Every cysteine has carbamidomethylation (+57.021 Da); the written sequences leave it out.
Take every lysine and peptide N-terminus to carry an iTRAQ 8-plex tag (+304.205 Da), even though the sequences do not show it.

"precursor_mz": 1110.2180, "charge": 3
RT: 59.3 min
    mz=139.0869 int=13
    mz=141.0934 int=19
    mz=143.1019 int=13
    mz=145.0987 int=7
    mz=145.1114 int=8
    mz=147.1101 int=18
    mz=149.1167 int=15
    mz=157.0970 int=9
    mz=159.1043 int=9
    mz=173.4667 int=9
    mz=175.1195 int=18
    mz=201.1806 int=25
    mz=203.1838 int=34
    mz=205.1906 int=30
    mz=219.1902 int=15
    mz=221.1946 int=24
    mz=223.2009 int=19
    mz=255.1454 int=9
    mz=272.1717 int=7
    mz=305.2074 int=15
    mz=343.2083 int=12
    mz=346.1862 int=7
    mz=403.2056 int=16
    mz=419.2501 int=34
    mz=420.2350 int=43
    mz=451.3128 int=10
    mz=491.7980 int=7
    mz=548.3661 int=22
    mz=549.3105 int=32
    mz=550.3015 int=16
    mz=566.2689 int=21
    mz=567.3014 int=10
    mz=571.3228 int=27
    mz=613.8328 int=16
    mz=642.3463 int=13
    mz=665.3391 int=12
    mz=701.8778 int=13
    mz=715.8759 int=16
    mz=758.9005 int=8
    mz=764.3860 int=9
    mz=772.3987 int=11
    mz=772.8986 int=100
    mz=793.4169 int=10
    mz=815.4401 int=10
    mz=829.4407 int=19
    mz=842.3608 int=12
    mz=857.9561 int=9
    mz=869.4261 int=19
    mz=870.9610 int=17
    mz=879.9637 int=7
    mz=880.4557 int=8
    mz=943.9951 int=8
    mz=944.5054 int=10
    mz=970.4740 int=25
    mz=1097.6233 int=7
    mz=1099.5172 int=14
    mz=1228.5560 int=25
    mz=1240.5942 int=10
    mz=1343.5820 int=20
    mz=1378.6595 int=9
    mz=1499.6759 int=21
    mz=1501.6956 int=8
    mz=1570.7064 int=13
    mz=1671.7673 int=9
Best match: NMKDEGFNITAGVDEETGFVYGGNR [almost certain, 99%]
Mods: only the fixed ones
Molecular formula: C130[13C]14H222N38[15N]2O48S
Share of listed intensity explained: 50%
Bonds covered: 22 of 24
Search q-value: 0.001
Neutral mass: 3327.632 Da
Residues whose order the peaks leave open: G18-F19, G23-N24
Marked peaks:
* 175.1195 = y_1 +R
* 346.1862 = y_3 +GN
* 403.2056 = y_4 +G
* 566.2689 = y_5 +Y
* 665.3391 = y_6 +V
* 869.4261 = y_8 +GF
* 970.4740 = y_9 +T
* 1099.5172 = y_10 +E
* 1228.5560 = y_11 +E
* 1343.5820 = y_12 +D
* 1499.6759 = y_14 +GV
* 1570.7064 = y_15 +A
* 1671.7673 = y_16 +T
* 419.2501 = b_1 +N
* 550.3015 = b_2 +M
* 491.7980 = b_3^2 +K
* 1097.6233 = b_4 +D
* 549.3105 = b_4^2
* 613.8328 = b_5^2 +E
* 642.3463 = b_6^2 +G
* 715.8759 = b_7^2 +F
* 772.8986 = b_8^2 +N
* 829.4407 = b_9^2 +I
* 879.9637 = b_10^2 +T
* 943.9951 = b_12^2 +AG
* 764.3860 = b_8-NH3^2
* 870.9610 = b_10-H2O^2
* 157.0970 = internal-GV

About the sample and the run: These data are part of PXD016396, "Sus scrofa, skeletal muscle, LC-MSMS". The sample was sourced from Sus scrofa domesticus. Sample details: run type: fraction series; strain: Duroc x Landrace x Large White crossbred; material: longissimus dorsi skeletal muscle; multiplexed diets: control (1.31% lysine), lysine deficiency (0.83% lysine), lysine rescue, pooled reference; fraction: 12. Digestion enzyme: trypsin. MS/MS on Orbitrap Fusion, fragmentation by HCD.